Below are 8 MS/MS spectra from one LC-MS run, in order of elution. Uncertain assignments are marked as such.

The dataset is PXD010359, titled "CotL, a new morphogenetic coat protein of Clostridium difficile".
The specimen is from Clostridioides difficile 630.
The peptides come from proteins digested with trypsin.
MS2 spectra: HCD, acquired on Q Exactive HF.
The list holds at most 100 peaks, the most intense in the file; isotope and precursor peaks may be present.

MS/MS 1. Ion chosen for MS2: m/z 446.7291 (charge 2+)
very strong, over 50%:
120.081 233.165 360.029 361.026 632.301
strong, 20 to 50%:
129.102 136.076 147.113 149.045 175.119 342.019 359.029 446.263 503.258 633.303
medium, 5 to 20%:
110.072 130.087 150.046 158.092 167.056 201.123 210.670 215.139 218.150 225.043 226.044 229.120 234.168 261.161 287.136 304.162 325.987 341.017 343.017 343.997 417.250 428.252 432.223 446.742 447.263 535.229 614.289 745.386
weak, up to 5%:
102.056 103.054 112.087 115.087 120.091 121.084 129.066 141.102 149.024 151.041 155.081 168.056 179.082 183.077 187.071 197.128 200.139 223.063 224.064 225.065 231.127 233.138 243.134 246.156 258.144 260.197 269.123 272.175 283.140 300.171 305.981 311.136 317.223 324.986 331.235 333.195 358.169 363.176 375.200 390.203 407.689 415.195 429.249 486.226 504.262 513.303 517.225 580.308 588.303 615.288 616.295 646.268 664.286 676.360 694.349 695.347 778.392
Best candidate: FIEAGAER
Certainty: confident, 98%
Marked peaks: E immonium at 102.056 | R-NH3 immonium at 112.087 | F immonium at 120.081 | F immonium iso1 at 121.084 | y1-NH3 at 158.092 | y1 at 175.119 | a2 at 233.165 | a2 iso1 at 234.168 | b2 at 261.161 | y2-NH3 at 287.136 | y2 at 304.162 | y3-NH3 at 358.169 | y3 at 375.200 | b3 at 390.203 | y4-NH3 at 415.195 | y4 at 432.223 | y5 at 503.258 | y5 iso1 at 504.262 | y6-H2O at 614.289 | y6-H2O iso1 at 615.288 | y6-H2O iso2 at 616.295 | y6 at 632.301 | y6 iso1 at 633.303 | y7 at 745.386

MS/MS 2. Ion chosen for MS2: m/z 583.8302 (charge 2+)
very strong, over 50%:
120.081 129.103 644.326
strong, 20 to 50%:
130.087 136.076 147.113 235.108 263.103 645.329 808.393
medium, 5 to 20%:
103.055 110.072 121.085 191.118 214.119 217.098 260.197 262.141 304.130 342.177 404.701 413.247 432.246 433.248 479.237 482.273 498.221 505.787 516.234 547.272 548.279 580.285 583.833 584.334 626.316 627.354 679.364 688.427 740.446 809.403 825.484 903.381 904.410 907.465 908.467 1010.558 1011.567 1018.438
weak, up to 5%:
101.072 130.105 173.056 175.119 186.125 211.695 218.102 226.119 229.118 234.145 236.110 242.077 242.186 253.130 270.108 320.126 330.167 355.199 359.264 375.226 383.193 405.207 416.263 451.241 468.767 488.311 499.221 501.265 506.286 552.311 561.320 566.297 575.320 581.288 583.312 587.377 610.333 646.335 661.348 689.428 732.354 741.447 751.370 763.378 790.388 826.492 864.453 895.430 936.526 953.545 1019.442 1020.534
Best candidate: RGYSSKILDK
Certainty: leaning, 65%
Marked peaks: y1-H2O at 129.103 | y1-NH3 at 130.087 | y1-H2O iso1 at 130.105 | Y immonium at 136.076 | y1 at 147.113 | y2 at 262.141 | y3 at 375.226 | y8-NH3(2+) at 468.767 | y4 at 488.311 | y9(2+) at 505.787 | y9(2+) iso1 at 506.286 | precursor-NH3(2+) at 575.320 | precursor(2+) at 583.833 | precursor(2+) iso1 at 584.334 | b6-H2O at 661.348 | b6 at 679.364 | y8-NH3 at 936.526 | y8 at 953.545 | y9 at 1010.558 | y9 iso1 at 1011.567 | b9 at 1020.534

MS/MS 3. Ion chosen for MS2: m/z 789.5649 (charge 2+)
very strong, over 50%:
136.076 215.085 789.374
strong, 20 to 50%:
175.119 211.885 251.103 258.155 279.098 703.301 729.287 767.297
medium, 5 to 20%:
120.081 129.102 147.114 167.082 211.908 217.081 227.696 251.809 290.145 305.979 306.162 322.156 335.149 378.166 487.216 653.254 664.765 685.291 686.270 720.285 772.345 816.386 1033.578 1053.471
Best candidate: no reliable match

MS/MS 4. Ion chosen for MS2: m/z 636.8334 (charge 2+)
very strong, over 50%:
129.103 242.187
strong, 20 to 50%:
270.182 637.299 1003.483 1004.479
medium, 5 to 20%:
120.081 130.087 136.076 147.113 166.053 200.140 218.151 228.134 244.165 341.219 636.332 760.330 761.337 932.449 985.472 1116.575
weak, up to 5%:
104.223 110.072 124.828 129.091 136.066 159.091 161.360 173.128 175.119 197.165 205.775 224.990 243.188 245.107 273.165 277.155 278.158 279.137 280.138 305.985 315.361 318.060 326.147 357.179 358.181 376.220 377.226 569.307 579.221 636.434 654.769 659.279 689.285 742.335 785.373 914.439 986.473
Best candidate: VGIAQAM[+15.9949]LNDPK
Certainty: tentative, 60%
Marked peaks: a2 at 129.103 | y1-NH3 at 130.087 | y1 at 147.113 | LN-CO internal at 200.140 | LN internal at 228.134 | a3 at 242.187 | a3 iso1 at 243.188 | y2 at 244.165 | b3 at 270.182 | b4 at 341.219 | y6-H2O(2+) at 358.181 | y8-H2O at 914.439 | y8 at 932.449 | y9-H2O at 985.472 | y9-H2O iso1 at 986.473 | y9 at 1003.483 | y9 iso1 at 1004.479 | y10 at 1116.575

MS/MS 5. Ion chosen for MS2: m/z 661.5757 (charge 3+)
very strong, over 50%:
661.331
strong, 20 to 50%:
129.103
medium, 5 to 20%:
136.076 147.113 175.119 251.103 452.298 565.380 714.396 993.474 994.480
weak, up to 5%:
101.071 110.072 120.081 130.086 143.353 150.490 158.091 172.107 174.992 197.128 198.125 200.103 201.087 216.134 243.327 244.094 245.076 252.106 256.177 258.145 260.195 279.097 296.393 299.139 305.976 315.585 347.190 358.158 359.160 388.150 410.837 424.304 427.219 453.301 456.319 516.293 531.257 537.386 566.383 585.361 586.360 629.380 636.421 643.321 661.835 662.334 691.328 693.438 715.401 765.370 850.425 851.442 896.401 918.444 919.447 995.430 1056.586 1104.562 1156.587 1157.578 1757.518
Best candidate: no peptide assigned

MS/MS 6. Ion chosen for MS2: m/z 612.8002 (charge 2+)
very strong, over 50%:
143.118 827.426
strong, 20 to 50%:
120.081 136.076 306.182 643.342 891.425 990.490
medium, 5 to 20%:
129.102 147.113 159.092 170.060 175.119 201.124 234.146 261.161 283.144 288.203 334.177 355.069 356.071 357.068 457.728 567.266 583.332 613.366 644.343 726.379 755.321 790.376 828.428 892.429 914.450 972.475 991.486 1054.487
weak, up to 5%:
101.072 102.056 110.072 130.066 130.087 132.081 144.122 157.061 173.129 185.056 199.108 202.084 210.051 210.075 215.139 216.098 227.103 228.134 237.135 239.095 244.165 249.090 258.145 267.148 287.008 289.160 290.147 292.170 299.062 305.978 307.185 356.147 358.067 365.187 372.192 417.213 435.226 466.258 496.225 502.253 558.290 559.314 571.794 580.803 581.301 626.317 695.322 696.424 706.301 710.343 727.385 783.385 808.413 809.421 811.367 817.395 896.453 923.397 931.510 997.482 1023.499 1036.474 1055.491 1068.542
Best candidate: no confident match
Some peaks fit a peptide that may have been co-isolated: SNTNLQAMMSK, charge 2, m/z 612.79; its peaks: y1 at 147.113 | b2 at 202.084 | y2 at 234.146 | y3 at 365.187 | y4 at 496.225 | y5 at 567.266 | y6 at 695.322 | y9 at 1023.499

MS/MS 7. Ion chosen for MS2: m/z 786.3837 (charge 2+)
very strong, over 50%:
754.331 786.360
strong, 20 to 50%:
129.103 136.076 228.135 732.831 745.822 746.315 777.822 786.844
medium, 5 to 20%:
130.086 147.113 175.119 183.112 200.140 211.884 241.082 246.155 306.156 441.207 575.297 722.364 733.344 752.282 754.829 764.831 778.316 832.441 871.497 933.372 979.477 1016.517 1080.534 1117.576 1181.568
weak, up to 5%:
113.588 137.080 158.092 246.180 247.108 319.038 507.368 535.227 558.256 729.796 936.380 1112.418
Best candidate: LNYTTM[+15.9949]SEEQIVK
Certainty: fairly confident, 95%
Marked peaks: y1-H2O at 129.103 | y1-NH3 at 130.086 | Y immonium at 136.076 | Y immonium iso1 at 137.080 | y1 at 147.113 | a2 at 200.140 | b2 at 228.135 | y2 at 246.180 | y7 at 832.441 | y8 at 979.477 | y9 at 1080.534 | y10-CH4SO at 1117.576 | y10 at 1181.568

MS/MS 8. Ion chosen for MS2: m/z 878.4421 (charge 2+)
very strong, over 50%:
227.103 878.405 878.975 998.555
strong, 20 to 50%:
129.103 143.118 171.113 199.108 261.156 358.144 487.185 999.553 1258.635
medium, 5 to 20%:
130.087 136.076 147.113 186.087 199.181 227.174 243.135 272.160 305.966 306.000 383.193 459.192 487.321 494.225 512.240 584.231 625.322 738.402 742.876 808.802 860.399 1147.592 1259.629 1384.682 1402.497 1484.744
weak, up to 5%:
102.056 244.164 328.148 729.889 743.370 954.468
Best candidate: GITPEMEPGDIELLNK
Certainty: fairly confident, 90%
Marked peaks: E immonium at 102.056 | y1-H2O at 129.103 | y1-NH3 at 130.087 | a2 at 143.118 | y1 at 147.113 | b2 at 171.113 | TP internal at 199.108 | LL-CO internal at 199.181 | PE internal at 227.103 | LL internal at 227.174 | IE internal at 243.135 | a3 at 244.164 | y2 at 261.156 | b3 at 272.160 | PEM internal at 358.144 | PGDI internal at 383.193 | TPEM internal at 459.192 | PEME internal at 487.185 | y4 at 487.321 | PGDIEL internal at 625.322 | y13(2+) at 742.876 | y9 at 998.555 | y9 iso1 at 999.553 | y11 at 1258.635 | y11 iso1 at 1259.629 | y13 at 1484.744